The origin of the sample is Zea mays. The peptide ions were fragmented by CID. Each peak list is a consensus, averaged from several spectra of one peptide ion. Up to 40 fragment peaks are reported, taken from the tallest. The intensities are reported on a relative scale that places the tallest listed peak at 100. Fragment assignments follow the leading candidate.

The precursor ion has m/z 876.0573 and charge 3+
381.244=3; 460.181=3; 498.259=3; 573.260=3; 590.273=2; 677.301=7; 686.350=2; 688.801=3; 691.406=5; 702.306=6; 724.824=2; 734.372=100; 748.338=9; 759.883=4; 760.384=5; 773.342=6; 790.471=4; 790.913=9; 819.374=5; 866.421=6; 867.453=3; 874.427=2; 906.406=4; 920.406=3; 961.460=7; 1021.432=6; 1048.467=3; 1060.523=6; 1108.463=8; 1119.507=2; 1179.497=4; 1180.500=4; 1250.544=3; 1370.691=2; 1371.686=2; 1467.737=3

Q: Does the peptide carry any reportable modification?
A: No modification to report.

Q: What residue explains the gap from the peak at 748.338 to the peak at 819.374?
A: The residue matching the gap of 71.036 is alanine (A), residue mass 71.037.

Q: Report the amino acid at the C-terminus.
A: That is lysine (K).

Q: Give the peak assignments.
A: 590.273 (y5), 677.301 (y6), 748.338 (y7), 819.374 (y8), 906.406 (y9), 1021.432 (y10), 1108.463 (y11), 1179.497 (y12), 1250.544 (y13), 460.181 (b5), 573.260 (b6), 702.306 (b7), 773.342 (b8), 920.406 (b9), 1048.467 (b10), 1119.507 (b11), 1180.500 (y12 isotope)

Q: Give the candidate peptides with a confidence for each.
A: AMAADLEAFQAQEAASDSAASEEGQK (0.99)